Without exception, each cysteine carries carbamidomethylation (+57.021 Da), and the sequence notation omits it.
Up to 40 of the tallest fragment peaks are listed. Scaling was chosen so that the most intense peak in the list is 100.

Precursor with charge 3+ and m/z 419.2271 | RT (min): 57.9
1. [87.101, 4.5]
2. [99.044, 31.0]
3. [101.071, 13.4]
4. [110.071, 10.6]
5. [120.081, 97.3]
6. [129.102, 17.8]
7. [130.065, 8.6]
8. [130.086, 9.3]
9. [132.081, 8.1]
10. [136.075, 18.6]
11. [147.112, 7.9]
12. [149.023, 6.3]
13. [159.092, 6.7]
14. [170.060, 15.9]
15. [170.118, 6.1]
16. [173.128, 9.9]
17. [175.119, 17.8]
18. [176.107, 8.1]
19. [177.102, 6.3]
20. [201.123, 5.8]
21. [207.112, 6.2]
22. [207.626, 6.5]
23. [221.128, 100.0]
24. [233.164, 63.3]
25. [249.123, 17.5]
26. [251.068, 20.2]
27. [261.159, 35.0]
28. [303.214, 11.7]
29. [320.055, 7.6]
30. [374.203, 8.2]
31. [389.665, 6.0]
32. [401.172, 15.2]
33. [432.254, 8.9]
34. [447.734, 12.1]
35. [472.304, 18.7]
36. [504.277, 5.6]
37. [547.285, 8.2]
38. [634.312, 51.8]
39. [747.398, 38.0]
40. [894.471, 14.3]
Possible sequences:
1. TFLFISDEKR: almost certain, 99%
Molecular formula: C58H90N14O17
Calculated monoisotopic mass: 1254.6608 Da
Organism: Homo sapiens
Precursor neutral mass: 1254.659 Da
Residues the ladder does not order: T1-F2
Peak annotations:
imm(F) 120.08
int. IS-CO 173.13
y1 175.12
int. IS 201.12
y3-H2O++ 207.63
a2 221.13
int. FL-CO 233.16
b2 249.12
int. FL 261.16
y2 303.21
y6++ 374.20
y3 432.25
y7++ 447.73
y8++ 504.28
y4 547.29
y5 634.31
y6 747.40
y7 894.47

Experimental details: The sample was prepared from Homo sapiens. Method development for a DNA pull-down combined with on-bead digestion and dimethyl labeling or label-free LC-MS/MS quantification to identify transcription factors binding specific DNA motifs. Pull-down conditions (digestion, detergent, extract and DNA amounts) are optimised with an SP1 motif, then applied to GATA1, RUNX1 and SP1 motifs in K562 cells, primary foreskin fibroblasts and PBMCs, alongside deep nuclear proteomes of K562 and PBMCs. Conditions of this sample: method: label-free. The peptides come from proteins digested with trypsin. These are HCD spectra.